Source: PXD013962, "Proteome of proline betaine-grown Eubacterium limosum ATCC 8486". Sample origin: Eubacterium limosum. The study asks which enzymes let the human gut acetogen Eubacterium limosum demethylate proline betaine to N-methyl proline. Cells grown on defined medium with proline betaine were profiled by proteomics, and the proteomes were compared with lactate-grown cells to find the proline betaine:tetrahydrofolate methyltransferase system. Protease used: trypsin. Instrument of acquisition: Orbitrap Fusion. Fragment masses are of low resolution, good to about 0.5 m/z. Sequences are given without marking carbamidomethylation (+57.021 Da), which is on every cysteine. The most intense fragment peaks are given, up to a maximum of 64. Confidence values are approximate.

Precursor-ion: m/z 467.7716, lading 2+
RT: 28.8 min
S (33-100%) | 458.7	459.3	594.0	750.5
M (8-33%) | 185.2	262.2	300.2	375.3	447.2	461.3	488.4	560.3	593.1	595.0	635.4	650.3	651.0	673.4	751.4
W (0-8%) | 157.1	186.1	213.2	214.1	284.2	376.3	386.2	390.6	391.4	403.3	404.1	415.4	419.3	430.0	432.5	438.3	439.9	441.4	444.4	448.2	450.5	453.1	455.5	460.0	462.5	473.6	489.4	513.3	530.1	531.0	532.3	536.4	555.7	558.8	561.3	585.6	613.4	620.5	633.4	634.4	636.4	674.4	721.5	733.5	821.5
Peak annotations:
  262.2 y2+
  375.3 y3+
  488.4 y4+
  635.4 y5+
  750.5 y6+
  821.5 y7+
  185.2 b2+
  300.2 b3+
  447.2 b4+
  560.3 b5+
  673.4 b6+
  733.5 y6-NH3+
  419.3 a4+
  532.3 a5+
  458.7 precursor-H2O++
  376.3 y3+ 13C
  448.2 b4+ 13C
  489.4 y4+ 13C
  561.3 b5+ 13C
  636.4 y5+ 13C
  674.4 b6+ 13C
  751.4 y6+ 13C
Sequence: LADFILSR
Probability correct: 99%
Other possibilities: n/a
Elemental formula: C43H71N11O12 | Calculated mass: 933.5284 Da | Mass error: +0.3 ppm | Share of listed intensity explained: 50% | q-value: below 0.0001 | Order not fixed by the main ion series: S7-R8